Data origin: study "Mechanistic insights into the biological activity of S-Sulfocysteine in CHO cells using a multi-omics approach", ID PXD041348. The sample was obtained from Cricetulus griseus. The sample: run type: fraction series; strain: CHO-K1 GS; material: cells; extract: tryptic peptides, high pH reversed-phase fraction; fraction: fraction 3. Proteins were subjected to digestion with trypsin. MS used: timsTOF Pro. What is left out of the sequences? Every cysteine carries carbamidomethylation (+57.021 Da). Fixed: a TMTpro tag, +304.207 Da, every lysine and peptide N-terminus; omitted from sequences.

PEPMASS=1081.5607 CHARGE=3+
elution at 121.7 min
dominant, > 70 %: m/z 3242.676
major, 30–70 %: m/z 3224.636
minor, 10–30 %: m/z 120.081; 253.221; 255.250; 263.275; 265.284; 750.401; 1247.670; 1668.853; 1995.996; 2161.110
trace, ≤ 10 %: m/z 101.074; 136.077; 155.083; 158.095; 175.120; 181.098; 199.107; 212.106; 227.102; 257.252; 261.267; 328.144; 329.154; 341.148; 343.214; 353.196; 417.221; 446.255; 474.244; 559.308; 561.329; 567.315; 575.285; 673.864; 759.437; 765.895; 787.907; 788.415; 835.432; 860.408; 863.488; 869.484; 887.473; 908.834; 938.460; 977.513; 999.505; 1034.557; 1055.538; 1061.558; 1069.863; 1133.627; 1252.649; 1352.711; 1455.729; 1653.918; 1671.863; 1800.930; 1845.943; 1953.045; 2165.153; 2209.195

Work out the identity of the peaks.
y1 +R 175.120
y6 750.401
y7 +L 863.488
y8 +N 977.513
y11 +GFA 1252.649
y15 1668.853
y18 +PET 1995.996
y19²⁺ +N 1055.538
b2 +QQ 561.329
b4 +PT 759.437
b6 +QF 1034.557
b7 +V 1133.627
b8 +N 1247.670
b12 1671.863
y1-NH3 158.095
b5-H2O 869.484
b10-H2O 1455.729
p 3242.676
F immonium 120.081
Y immonium 136.077

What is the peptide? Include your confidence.
* QQPTQFVNPETPGYVGFANLPNQVHR: 0.99

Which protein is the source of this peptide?
Septin (Septin2, A0A8C2LWT2), residues 4 to 29.

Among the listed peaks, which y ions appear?
y1, y6, y7, y8, y11, y15, y18 and y19.

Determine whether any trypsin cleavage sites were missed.
There are none.

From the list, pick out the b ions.
b2, b4, b6, b7, b8 and b12.